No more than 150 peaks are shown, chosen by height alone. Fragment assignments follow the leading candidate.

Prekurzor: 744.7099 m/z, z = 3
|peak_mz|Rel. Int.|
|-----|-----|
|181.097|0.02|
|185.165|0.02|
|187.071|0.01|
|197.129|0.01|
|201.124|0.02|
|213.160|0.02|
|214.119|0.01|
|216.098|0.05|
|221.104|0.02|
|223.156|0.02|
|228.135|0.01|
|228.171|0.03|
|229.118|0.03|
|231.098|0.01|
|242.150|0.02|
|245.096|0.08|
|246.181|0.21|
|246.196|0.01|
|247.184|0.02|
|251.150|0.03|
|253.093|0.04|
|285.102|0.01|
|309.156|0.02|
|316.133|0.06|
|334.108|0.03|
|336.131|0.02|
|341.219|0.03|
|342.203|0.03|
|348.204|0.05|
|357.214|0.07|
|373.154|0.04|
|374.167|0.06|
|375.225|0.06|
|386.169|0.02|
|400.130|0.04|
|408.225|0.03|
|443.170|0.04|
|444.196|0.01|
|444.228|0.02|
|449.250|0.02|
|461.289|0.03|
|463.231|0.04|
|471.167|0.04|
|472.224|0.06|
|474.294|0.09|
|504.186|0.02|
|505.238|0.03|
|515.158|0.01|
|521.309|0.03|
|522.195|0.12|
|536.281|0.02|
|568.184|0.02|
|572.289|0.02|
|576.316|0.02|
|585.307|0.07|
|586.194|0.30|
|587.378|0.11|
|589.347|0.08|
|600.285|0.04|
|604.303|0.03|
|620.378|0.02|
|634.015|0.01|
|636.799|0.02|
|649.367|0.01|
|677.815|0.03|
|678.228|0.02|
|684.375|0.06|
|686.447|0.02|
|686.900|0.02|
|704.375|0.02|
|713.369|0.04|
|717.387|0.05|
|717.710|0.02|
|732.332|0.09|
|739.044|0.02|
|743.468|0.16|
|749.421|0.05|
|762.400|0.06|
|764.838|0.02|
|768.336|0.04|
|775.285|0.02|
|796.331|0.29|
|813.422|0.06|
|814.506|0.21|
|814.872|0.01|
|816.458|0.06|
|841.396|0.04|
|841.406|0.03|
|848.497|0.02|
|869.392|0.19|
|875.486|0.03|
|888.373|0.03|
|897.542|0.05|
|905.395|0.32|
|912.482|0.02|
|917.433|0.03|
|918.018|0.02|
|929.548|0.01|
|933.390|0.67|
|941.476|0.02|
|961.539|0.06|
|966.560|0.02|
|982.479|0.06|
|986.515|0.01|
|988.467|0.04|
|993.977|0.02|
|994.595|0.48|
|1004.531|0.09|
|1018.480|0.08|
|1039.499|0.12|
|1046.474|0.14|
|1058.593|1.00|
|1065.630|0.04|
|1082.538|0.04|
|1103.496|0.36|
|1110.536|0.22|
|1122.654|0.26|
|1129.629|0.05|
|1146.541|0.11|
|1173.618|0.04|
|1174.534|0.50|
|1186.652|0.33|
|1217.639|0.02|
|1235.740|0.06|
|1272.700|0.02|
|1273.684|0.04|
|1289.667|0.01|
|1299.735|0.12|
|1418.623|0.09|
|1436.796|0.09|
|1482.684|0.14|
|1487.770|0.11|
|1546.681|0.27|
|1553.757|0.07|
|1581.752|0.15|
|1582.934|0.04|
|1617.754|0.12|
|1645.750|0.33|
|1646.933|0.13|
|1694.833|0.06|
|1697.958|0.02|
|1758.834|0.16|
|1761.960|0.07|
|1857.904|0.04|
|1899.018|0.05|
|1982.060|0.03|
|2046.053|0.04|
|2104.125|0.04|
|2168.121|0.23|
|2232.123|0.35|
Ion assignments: y2 +VK = 246.181, y3 +E = 375.225, y4 +V = 474.294, y5 +I = 587.378, y6 +V = 686.447, y8 +AG = 814.506, y9 +M(ox) = 961.539, y10 +P = 1058.593, y11 +A = 1129.629, y12 +G = 1186.652, y13 +I = 1299.735, y14 +H = 1436.796, y16 +PL = 1646.933, y17 +D = 1761.960, y18 +H = 1899.018, y19 +M(ox) = 2046.053, b2 +AD = 187.071, b3 +M(ox) = 334.108, b4 +H = 471.167, b5 +D = 586.194, b7 +PL = 796.331, b8 +H = 933.390, b9 +I = 1046.474, b10 +G = 1103.496, b11 +A = 1174.534, b13 +PM(ox) = 1418.623, b15 +AG = 1546.681, b16 +V = 1645.750, b17 +I = 1758.834, b18 +V = 1857.904, b19^2 +E = 993.977, y2-18 = 228.171, y3-18 = 357.214, y9-64 = 897.542, y10-64 = 994.595, y11-64 = 1065.630, y12-64 = 1122.654, y13-64 = 1235.740, y16-64 = 1582.934, y17-64 = 1697.958, y19-64 = 1982.060, b5-64 = 522.195, b5-18 = 568.184, b7-64 = 732.332, b8-64 = 869.392, b9-64 = 982.479, b10-64 = 1039.499, b11-64 = 1110.536, b15-64 = 1482.684, b15-18^2 = 764.838, b16-64 = 1581.752, b17-64 = 1694.833, a4 = 443.170, a7 = 768.336, a8 = 905.395, a9 = 1018.480, a11 = 1146.541, a16 = 1617.754, prec = 2232.123, internal VI-28 = 185.165, internal VE-28 = 201.124, internal VI = 213.160, internal LH-28 = 223.156, internal AGV = 228.135, internal VE = 229.118, internal IGA = 242.150, internal PM(ox) = 245.096, internal LH = 251.150, internal HD = 253.093, internal M(ox)H = 285.102, internal APM(ox) = 316.133, internal AGVI = 341.219, internal IVE = 342.203, internal PLH = 348.204, internal GAPM(ox) = 373.154, internal DM(ox)H = 400.130, internal PLHI = 461.289, internal HDPL = 463.231, internal PM(ox)AGV = 472.224, internal DM(ox)HD = 515.158, internal PM(ox)AGVI = 585.307, internal PLHIGA = 589.347, y2 isotope = 247.184
Sequence: ADM(ox)HDPLHIGAPM(ox)AGVIVEVK
Conf.: 99%
Modifications: oxidation on M3 and oxidation on M13
Monoisotopic mass: 2231.1079 Da
Bonds covered: 16 of 20
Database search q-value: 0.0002
From protein: Pyruvate carboxylase 1 (PYC1, P11154)
Position in protein: 1095-1115
Residues whose order the peaks leave open: A1-D2, P6-L7, A14-G15, V20-K21

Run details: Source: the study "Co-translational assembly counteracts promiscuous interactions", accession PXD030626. Species: Saccharomyces cerevisiae. Recorded for this sample: material: affinity pull-down eluate. The peptides result from digestion with trypsin. Recorded on Orbitrap Fusion Lumos. The peak lists were processed by MaxQuant, which moves fragments of known charge to their 1+ m/z.